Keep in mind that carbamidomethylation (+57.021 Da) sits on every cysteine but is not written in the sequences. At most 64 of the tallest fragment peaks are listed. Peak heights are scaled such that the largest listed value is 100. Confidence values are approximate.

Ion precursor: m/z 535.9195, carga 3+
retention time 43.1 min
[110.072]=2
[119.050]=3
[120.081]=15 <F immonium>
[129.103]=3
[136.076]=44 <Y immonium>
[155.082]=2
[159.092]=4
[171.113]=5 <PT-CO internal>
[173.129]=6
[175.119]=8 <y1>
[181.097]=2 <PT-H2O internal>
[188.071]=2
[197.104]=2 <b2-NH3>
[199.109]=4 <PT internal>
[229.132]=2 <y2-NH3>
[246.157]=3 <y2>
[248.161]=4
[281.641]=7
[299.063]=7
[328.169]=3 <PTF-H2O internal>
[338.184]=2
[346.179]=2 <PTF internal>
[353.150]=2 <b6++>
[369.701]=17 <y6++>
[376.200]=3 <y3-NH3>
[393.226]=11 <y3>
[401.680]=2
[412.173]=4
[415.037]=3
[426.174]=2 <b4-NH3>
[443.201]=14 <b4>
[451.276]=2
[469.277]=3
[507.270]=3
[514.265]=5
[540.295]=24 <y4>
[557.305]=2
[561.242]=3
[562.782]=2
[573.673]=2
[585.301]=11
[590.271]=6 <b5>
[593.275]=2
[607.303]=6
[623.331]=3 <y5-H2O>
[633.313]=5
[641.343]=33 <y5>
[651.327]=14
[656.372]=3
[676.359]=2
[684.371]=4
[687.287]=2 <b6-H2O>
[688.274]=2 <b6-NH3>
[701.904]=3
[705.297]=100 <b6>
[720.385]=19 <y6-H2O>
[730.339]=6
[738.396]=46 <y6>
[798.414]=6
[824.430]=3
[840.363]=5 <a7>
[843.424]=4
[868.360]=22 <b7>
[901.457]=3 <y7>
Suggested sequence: GRNDFDYPTFFAR
Certainty: high, 99%
Formula: C74H100N20O21 | Monoisotopic mass: 1604.7372 Da | Error: -0.3 ppm | Intensity explained: 74% | Bond coverage: 9 of 12 | Observed mass: 1604.737 Da | Order not shown by the fragments: G1-D4

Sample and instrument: Sampled organism(s): Homo sapiens. MS/MS fragmentation: HCD.